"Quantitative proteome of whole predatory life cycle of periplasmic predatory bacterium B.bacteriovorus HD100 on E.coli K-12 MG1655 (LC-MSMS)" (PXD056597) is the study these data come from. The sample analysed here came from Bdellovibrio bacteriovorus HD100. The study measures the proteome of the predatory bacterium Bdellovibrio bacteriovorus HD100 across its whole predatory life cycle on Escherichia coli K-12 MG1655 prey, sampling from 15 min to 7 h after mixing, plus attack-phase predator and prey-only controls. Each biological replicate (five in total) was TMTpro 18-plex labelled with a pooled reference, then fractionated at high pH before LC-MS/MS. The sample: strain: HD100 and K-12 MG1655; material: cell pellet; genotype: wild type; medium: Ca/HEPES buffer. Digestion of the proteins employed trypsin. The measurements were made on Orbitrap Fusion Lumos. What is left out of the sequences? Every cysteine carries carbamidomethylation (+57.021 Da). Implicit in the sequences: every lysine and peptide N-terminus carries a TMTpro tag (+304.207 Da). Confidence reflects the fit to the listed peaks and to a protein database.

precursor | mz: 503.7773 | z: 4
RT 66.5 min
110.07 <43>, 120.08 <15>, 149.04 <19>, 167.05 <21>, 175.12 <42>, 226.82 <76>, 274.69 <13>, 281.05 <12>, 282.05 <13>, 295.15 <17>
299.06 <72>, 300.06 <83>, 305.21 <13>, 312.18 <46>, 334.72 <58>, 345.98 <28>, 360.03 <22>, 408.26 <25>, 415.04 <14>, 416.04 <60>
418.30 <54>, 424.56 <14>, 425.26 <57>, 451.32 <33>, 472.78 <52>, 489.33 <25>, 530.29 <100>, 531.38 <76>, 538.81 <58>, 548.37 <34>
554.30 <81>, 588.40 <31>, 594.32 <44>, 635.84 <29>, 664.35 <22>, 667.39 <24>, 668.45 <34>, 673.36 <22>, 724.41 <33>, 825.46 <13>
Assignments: immonium H = 110.07; immonium F = 120.08; y(1) = 175.12; y(2)-NH3 = 295.15; intact tag = 305.21; y(2) = 312.18; b(3) 2+ = 334.72; b(4) 2+ = 408.26; b(1) = 418.30; y(3) = 425.26; b(5) 2+ = 472.78; b(6) 2+ = 530.29; b(2) = 531.38; y(4) = 554.30; b(7) 2+ = 594.32; b(8)-H2O 2+ = 635.84; b(9)-H2O 2+ = 664.35; y(5) = 667.39; b(3) = 668.45; b(9) 2+ = 673.36; y(6) = 724.41; y(7) = 825.46
Ranked matches:
#1 ILHFEDQTGLEIHR, 99%
Molecular formula: C84[13C]7H143N23[15N]2O26
Calculated monoisotopic mass: 2011.0812 Da
Precursor error: -0.5 ppm
Explained intensity: 59%
Observed mass: 2011.080 Da
Residues whose order the peaks leave open: none